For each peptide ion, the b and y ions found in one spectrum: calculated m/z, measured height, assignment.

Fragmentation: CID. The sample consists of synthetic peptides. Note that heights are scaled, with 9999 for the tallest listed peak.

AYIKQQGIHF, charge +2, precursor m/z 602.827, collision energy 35
{235.108, 2695} <b2>
{301.158, 20} <y5²⁺>
{303.145, 4328} <y2>
{348.192, 1100} <b3>
{365.188, 44} <y6²⁺>
{416.229, 269} <y3>
{429.235, 1996} <y7²⁺>
{451.758, 52} <b8²⁺>
{473.251, 1915} <y4>
{476.287, 643} <b4>
{485.777, 5790} <y8²⁺>
{520.288, 9999} <b9²⁺>
{567.309, 1008} <y9²⁺>
{729.368, 2281} <y6>
{732.404, 1064} <b6>
{789.425, 385} <b7>
{857.463, 4519} <y7>
{902.509, 4179} <b8>
{970.547, 1822} <y8>
{1039.568, 165} <b9>
{1133.610, 12} <y9>

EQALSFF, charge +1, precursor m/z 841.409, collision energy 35
{258.108, 96} <b2>
{313.155, 423} <y2>
{329.146, 489} <b3>
{400.187, 482} <y3>
{442.230, 1511} <b4>
{513.271, 975} <y4>
{529.262, 2287} <b5>
{584.308, 1684} <y5>
{676.330, 9999} <b6>
{712.366, 481} <y6>

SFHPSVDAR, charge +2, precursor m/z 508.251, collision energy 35
{175.119, 254} <y1>
{235.108, 331} <b2>
{235.113, 331} <b4²⁺>
{246.156, 7240} <y2>
{274.145, 14} <y5²⁺>
{322.672, 352} <y6²⁺>
{328.164, 64} <b6²⁺>
{361.183, 140} <y3>
{372.167, 4384} <b3>
{391.201, 6401} <y7²⁺>
{460.251, 89} <y4>
{464.735, 119} <y8²⁺>
{469.219, 81} <b4>
{547.283, 397} <y5>
{556.251, 74} <b5>
{644.336, 9999} <y6>
{655.320, 79} <b6>
{770.347, 7372} <b7>
{781.395, 451} <y7>
{841.384, 45} <b8>

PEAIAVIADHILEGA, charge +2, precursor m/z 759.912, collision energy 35
{227.103, 300} <b2>
{276.119, 282} <y3>
{298.140, 880} <b3>
{377.690, 2} <y7²⁺>
{389.203, 291} <y4>
{411.224, 718} <b4>
{413.209, 36} <y8²⁺>
{482.261, 977} <b5>
{502.287, 186} <y5>
{509.272, 705} <b10²⁺>
{519.285, 12} <y10²⁺>
{565.814, 1952} <b11²⁺>
{581.329, 2392} <b6>
{611.346, 106} <y12²⁺>
{622.356, 1553} <b12²⁺>
{639.346, 529} <y6>
{686.877, 9999} <b13²⁺>
{694.413, 1632} <b7>
{711.385, 90} <y14²⁺>
{715.388, 3359} <b14²⁺>
{754.373, 2} <y7>
{765.451, 194} <b8>
{825.410, 1988} <y8>
{880.477, 438} <b9>
{938.494, 2844} <y9>
{1017.536, 718} <b10>
{1037.563, 1465} <y10>
{1108.600, 1777} <y11>
{1130.620, 1894} <b11>
{1221.684, 329} <y12>
{1243.704, 3816} <b12>
{1292.721, 564} <y13>
{1372.747, 215} <b13>
{1421.763, 62} <y14>
{1429.769, 8} <b14>

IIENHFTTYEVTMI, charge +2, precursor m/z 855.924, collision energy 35
{263.142, 565} <y2>
{356.218, 234} <b3>
{364.190, 599} <y3>
{428.222, 266} <b7²⁺>
{463.258, 597} <y4>
{470.261, 1106} <b4>
{560.277, 204} <b9²⁺>
{592.301, 1410} <y5>
{607.320, 651} <b5>
{621.297, 653} <y10²⁺>
{624.798, 1601} <b10²⁺>
{674.333, 2524} <b11²⁺>
{678.319, 655} <y11²⁺>
{724.856, 7465} <b12²⁺>
{754.388, 4458} <b6>
{755.364, 1507} <y6>
{790.377, 9999} <b13²⁺>
{799.382, 9008} <y13²⁺>
{956.484, 1228} <b8>
{957.460, 444} <y8>
{1104.528, 580} <y9>
{1119.547, 2737} <b9>
{1241.587, 298} <y10>
{1248.589, 1369} <b10>
{1347.658, 3830} <b11>
{1355.630, 196} <y11>
{1448.706, 1925} <b12>
{1484.673, 145} <y12>
{1579.746, 44} <b13>